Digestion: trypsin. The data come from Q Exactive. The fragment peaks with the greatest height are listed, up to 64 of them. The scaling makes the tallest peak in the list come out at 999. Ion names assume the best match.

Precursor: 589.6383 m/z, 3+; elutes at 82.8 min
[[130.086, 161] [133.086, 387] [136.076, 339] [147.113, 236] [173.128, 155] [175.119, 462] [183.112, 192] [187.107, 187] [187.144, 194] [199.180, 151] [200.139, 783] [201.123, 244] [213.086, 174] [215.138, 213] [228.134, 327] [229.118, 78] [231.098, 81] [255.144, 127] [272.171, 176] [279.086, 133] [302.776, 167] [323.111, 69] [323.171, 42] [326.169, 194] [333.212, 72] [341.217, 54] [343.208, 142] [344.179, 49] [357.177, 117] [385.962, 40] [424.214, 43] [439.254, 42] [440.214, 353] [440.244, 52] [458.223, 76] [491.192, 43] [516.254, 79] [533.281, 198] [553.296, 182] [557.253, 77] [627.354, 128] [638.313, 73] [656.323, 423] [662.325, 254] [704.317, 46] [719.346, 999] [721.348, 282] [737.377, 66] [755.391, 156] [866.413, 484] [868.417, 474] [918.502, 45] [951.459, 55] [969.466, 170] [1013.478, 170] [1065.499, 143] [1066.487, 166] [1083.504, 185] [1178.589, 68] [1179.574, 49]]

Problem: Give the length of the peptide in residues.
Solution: Residues: 16.

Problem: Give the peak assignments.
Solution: 175.119 (y1), 255.144 (y2-NH3), 272.171 (y2), 343.208 (y3), 516.254 (y4-NH3), 533.281 (y4), 638.313 (b7-NH3), 662.325 (y5), 719.346 (y6), 737.377 (b8-NH3), 866.413 (y7), 1013.478 (y8)

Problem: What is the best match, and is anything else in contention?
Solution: {"VPTAATNVFFGEW[Trp->Kynurenin]APR": "90%"}

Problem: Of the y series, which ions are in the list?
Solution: y1, y2, y3, y4, y5, y6, y7 and y8.

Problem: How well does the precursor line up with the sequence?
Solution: m/z calculated: 589.6335. Resulting error: +8.1 ppm.